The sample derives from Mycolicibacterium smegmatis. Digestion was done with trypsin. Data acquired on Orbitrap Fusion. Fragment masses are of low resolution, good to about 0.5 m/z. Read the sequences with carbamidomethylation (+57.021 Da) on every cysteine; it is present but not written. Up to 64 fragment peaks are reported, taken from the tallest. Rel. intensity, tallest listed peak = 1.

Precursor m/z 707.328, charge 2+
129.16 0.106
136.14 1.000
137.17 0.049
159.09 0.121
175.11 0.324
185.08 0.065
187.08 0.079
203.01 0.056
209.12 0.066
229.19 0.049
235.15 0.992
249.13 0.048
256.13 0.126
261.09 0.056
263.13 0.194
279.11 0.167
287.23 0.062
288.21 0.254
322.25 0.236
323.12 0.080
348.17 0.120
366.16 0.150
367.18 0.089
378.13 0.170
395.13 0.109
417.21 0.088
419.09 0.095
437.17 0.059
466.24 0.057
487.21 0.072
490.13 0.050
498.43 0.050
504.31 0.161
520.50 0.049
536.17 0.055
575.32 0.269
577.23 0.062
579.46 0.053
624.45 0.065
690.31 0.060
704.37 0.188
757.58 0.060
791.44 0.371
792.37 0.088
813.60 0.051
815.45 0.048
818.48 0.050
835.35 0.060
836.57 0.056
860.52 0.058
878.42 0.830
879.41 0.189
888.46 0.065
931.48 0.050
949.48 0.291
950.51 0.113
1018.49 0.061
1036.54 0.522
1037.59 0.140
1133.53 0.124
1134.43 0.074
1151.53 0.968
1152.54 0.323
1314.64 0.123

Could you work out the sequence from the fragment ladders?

A precursor at m/z 707.328 with charge 2+ means a neutral mass of 1412.641 Da.

We read the y series from the C-terminus, starting from water plus a proton (19.018):
y1 175.11: +156.09 = R
y2 288.21: +113.10 = L/I
y3 417.21: +129.00 = E
y4 504.31: +87.10 = S
y5 575.32: +71.01 = A
y6 704.37: +129.05 = E
y7 791.44: +87.07 = S
y8 878.42: +86.98 = S
y9 949.48: +71.06 = A
y10 1036.54: +87.06 = S
y11 1151.53: +114.99 = D
y12 1314.64: +163.11 = Y
Step from the final y ion to the whole peptide (MH+): 99.01 = V

The b ions, taken from the N-terminus, build up from a proton (1.007):
b2 263.13: +262.12 = possibly D + F, or D + M(+15.99), or M + M, or V + Y
b3 378.13: +115.00 = D
b5 536.17: +158.04 = possibly A + S, or G + T

Result: VYDSASSEASELR, 1412.642 Da (calculated). Note that the steps do not separate L from I.

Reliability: 99%
Fragment annotation: imm(Y) at 136.14, a(2) at 235.15, y(11) at 1151.53, y(8) at 878.42, y(10) at 1036.54, y(7) at 791.44, y(1) at 175.11, y(11) isotope at 1152.54, y(9) at 949.48, y(5) at 575.32, y(2) at 288.21, b(2) at 263.13, y(8) isotope at 879.41, y(6) at 704.37, b(3) at 378.13, y(4) at 504.31, y(10) isotope at 1037.59, y(11)-H2O at 1133.53, y(12) at 1314.64, y(9) isotope at 950.51, y(3) at 417.21, y(7) isotope at 792.37, y(4)-NH3 at 487.21, y(10)-H2O at 1018.49, a(4) at 437.17, y(8)-H2O at 860.52, y(9)-H2O++ at 466.24, b(5) at 536.17, y(9)-H2O at 931.48